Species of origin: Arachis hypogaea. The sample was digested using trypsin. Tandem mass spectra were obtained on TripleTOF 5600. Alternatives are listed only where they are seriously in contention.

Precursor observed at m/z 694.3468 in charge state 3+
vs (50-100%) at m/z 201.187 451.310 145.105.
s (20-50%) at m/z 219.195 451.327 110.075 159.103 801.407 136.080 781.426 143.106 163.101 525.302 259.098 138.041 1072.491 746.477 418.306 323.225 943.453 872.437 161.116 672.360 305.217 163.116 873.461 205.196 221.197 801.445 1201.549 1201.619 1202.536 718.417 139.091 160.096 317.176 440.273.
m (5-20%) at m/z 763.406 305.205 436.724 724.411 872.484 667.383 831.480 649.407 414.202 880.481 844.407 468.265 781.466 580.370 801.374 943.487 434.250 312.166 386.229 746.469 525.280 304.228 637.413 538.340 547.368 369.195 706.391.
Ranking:
  (itraq8)-YGFEAAEEVGGSEK(itraq8), probability 0.99
Modifications: an iTRAQ 8-plex tag on the N-terminus and an iTRAQ 8-plex tag on K14; Mass error: -18.7 ppm; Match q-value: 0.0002; Source protein: Translation initiation factor 3 N-terminal domain-containing protein (Ahy_B09g094616, A0A444XCD0); Position in protein: 299-312; Protein's organism: Arachis hypogaea
Fragment assignments: 440.273 a1, 451.327 y1, 525.302 b2, 580.370 y2, 667.383 y3, 672.360 b3, 706.391 y4-H2O, 724.411 y4, 781.426 y5, 801.407 b4, 872.437 b5, 943.487 b6, 1201.549 b8